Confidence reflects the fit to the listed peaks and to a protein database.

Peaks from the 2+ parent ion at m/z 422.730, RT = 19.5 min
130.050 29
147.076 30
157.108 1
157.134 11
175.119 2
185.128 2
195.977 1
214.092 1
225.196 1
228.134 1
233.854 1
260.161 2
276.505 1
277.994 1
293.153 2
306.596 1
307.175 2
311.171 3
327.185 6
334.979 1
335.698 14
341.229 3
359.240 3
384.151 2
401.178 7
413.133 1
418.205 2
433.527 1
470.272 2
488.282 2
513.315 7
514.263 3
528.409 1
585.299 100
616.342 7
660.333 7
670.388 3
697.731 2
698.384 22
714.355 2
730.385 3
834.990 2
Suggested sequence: AIREDLQ, probability 0.99
Mods: none
Calculated monoisotopic mass: 843.4450 Da
Explained intensity: 75%
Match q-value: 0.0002
Source protein: DUF485 domain-containing protein (THSYN_27865, A0A2K8UFU1)
Protein's organism: Candidatus Thiodictyon
Neutral mass: 843.445 Da
Order not shown by the fragments: A1-I2
Ions assigned: 585.299 is b(5), 147.076 is y(1), 130.050 is y(1)-NH3, 698.384 is b(6), 157.134 is a(2), 401.178 is internal RED, 660.333 is y(5), 341.229 is b(3), 670.388 is a(6), 514.263 is internal IRED, 470.272 is b(4), 293.153 is b(5) 2+, 185.128 is b(2), 260.161 is y(2)

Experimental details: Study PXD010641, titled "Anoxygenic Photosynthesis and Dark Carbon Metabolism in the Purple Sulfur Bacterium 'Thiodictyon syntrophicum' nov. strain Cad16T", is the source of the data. The sample material stems from Candidatus Thiodictyon syntrophicum str. Cad16. Experimental condition: strain: Cad16T; genome: GCA_002813775.1; material: cells from in situ dialysis bag culture; medium: autotrophic Pfennig's medium II; setting: Lake Cadagno chemocline, in situ. Enzyme used for proteolysis: trypsin. Measured on Q Exactive (HCD).